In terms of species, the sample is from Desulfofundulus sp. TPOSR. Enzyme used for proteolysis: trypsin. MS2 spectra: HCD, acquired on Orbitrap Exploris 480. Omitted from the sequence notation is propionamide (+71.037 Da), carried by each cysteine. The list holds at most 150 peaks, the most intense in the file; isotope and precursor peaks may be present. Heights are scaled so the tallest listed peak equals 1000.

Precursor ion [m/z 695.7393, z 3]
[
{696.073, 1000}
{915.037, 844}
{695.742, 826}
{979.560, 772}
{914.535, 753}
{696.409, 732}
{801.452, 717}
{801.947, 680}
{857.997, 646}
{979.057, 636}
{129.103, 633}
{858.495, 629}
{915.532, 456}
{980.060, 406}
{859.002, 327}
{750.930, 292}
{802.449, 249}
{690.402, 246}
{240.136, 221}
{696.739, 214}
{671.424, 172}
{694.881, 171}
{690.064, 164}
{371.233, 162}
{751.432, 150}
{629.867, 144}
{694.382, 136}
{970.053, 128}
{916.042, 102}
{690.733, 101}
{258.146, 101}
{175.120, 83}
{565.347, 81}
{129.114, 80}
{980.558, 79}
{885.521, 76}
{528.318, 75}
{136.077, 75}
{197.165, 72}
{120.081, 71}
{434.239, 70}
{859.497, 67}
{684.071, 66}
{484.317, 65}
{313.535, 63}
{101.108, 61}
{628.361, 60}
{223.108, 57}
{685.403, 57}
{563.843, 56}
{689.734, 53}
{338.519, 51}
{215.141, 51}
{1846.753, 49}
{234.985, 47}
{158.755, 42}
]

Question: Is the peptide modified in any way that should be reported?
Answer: No.

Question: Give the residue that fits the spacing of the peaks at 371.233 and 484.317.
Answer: That is a gap of 113.084, so it matches leucine or isoleucine (L/I) (residue mass 113.084).

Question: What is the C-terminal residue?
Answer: R, that is, arginine.

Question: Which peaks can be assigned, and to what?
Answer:
- 175.120: y1 +R
- 434.239: y4 +AST
- 565.347: y10^2+
- 629.867: y11^2+ +E
- 750.930: y13^2+ +LE
- 801.452: y14^2+ +T
- 857.997: y15^2+ +L
- 914.535: y16^2+ +I
- 979.057: y17^2+ +E
- 258.146: b2 +KE
- 371.233: b3 +I
- 484.317: b4 +L
- 970.053: y17-H2O^2+
- 240.136: b2-H2O
- 101.108: a1
- 689.734: precursor-H2O^3+
- 690.064: precursor-NH3^3+
- 695.742: precursor^3+
- 215.141: internal LT
- 129.114: immonium R
- 690.402: precursor-NH3^3+ 13C
- 690.733: precursor-NH3^3+ 13C2
- 696.073: precursor^3+ 13C
- 696.409: precursor^3+ 13C2
- 696.739: precursor^3+ 13C3
- 751.432: y13^2+ 13C
- 801.947: y14^2+ 13C
- 802.449: y14^2+ 13C2
- 858.495: y15^2+ 13C
- 859.002: y15^2+ 13C2
- 859.497: y15^2+ 13C3
- 915.037: y16^2+ 13C
- 915.532: y16^2+ 13C2
- 916.042: y16^2+ 13C3
- 979.560: y17^2+ 13C
- 980.060: y17^2+ 13C2
- 980.558: y17^2+ 13C3

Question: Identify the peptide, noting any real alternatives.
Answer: KEILTLEEIVRVVEASTR (99%)

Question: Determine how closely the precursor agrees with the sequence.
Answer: Theoretical m/z = 695.7353, thus error = +5.7 ppm.